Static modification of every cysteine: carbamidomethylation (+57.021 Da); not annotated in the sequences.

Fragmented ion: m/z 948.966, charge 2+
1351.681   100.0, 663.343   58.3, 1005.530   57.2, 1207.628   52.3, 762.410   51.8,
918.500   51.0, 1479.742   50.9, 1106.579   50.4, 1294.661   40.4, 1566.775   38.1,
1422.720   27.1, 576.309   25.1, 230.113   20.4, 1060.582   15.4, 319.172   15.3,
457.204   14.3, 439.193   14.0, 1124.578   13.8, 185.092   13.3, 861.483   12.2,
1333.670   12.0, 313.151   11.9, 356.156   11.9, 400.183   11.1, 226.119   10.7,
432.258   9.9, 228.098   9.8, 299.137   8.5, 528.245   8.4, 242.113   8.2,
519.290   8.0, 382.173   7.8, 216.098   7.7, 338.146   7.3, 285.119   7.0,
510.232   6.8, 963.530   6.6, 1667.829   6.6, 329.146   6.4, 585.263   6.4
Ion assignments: [(1351.681, "y15"), (663.343, "y7"), (1005.530, "y11"), (1207.628, "y13"), (762.410, "y8"), (918.500, "y10"), (1479.742, "y17"), (1106.579, "y12"), (1294.661, "y14"), (1566.775, "y18"), (1422.720, "y16"), (576.309, "y6"), (230.113, "b3"), (319.172, "y3"), (457.204, "b6-H2O"), (861.483, "y9"), (1333.670, "y15-H2O"), (313.151, "b4-H2O"), (400.183, "b5-H2O"), (432.258, "y4"), (528.245, "b7-H2O"), (519.290, "y5"), (216.098, "internal SGA"), (1667.829, "y19"), (585.263, "b8-H2O")]
Call: SAATSGAGSTTSGVVSGSLGSR [0.99]
Modifications: none; Elemental formula: C74H129N25O33; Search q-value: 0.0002; Neutral mass: 1895.917 Da; Order not shown by the fragments: S1-A3, G20-R22

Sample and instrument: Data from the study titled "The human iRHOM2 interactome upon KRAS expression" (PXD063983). Sample organism: Homo sapiens. Sample conditions: material: cells (anti-HA immunoprecipitate); genotype: HA-iRhom2 wild type; treatment: KRAS G12V expression; medium: DMEM high glucose with 10% FBS; extract: anti-HA pull-down, on-bead tryptic digest. Digest: trypsin. Fragmentation by HCD; spectra measured on Q Exactive.